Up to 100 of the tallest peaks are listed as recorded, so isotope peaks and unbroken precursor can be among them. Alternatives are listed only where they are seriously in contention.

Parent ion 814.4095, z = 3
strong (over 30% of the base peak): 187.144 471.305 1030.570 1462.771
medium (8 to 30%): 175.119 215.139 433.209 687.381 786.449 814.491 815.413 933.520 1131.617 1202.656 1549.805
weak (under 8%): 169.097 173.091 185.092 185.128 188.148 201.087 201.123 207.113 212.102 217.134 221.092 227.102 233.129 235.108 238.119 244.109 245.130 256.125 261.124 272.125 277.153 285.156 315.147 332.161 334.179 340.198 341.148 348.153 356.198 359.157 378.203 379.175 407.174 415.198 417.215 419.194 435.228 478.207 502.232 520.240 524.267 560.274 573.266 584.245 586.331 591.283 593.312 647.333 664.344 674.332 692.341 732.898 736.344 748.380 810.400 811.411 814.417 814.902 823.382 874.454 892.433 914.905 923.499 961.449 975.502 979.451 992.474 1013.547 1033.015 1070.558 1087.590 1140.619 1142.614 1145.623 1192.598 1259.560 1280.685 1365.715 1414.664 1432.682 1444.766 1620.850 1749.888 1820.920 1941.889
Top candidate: TLYGWAEASPYATPFVTDPAKR
Posterior probability: 99%
PTMs: none
Monoisotopic mass: 2440.2063 Da
Mass error: +0.1 ppm
Explained intensity: 79%
Bond coverage: 18 of 21
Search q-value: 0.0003
Protein: Phosphoserine aminotransferase (serC2, A0ABY3Z034)
Fragment assignments: 169.10 is internal PA, 173.09 is internal AT, 175.12 is y1, 185.09 is internal SP, 187.14 is a2, 188.15 is a2 iso1, 201.09 is internal AE, 201.12 is internal VT, 207.11 is internal YA-28, 215.14 is b2, 217.13 is internal PF-28, 221.09 is internal YG, 233.13 is internal PY-28, 235.11 is internal YA, 244.11 is internal GW, 245.13 is internal PF, 261.12 is internal PY, 272.13 is internal AEA, 285.16 is y5-17^2+, 315.15 is internal GWA, 332.16 is internal PYA, 334.18 is internal LYG, 348.15 is internal SPY, 359.16 is internal AEAS, 378.20 is b3, 407.17 is internal YGW, 417.22 is b4-18, 419.19 is internal ASPY, 433.21 is internal PYAT, 435.23 is b4, 471.31 is y4, 478.21 is internal YGWA, 560.27 is internal PFVTD, 586.33 is y5, 664.34 is a6, 674.33 is b6-18, 687.38 is y6, 692.34 is b6, 786.45 is y7, 814.42 is precursor^3+, 933.52 is y8, 961.45 is b9-18, 979.45 is b9, 1013.55 is y9-17, 1030.57 is y9, 1131.62 is y10, 1202.66 is y11, 1365.72 is y12, 1444.77 is y13-18, 1462.77 is y13, 1549.81 is y14, 1620.85 is y15, 1749.89 is y16, 1820.92 is y17

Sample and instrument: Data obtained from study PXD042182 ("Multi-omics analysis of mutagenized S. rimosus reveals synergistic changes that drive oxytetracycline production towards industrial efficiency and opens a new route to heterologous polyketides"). This sample is of Streptomyces rimosus subsp. rimosus origin. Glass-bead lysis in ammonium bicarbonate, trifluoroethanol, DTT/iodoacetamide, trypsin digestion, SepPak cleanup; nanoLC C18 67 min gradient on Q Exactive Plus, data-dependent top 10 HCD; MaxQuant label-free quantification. Sample details: material: cells. Digestion of the proteins employed trypsin. Note that fragments of known charge are reported as if singly charged.